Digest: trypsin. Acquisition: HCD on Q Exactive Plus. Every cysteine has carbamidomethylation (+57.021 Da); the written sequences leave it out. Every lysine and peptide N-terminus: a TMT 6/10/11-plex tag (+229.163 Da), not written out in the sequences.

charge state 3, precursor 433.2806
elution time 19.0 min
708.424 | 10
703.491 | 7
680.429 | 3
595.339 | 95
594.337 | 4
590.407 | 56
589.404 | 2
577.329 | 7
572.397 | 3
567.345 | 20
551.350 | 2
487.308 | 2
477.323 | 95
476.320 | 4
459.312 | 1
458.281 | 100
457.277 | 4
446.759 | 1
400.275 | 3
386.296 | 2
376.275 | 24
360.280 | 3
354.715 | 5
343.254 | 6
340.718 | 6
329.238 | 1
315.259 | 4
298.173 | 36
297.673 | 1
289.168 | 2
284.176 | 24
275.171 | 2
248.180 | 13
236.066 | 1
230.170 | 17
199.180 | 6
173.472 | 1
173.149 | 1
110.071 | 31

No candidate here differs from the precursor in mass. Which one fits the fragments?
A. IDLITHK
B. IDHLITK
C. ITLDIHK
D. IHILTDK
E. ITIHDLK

The answer is B, IDHLITK.

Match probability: 0.99
Peaks accounted for: 458.281 b2, 595.339 b3, 477.323 y2, 590.407 y3, 298.173 b3++, 110.071 Imm-H, 376.275 y1, 567.345 a3, 230.170 whole tag, 708.424 b4, 703.491 y4, 577.329 b3-H2O, 343.254 b1, 354.715 b4++, 315.259 a1, 680.429 a4, 572.397 y3-H2O, 289.168 b3-H2O++, 459.312 y2-H2O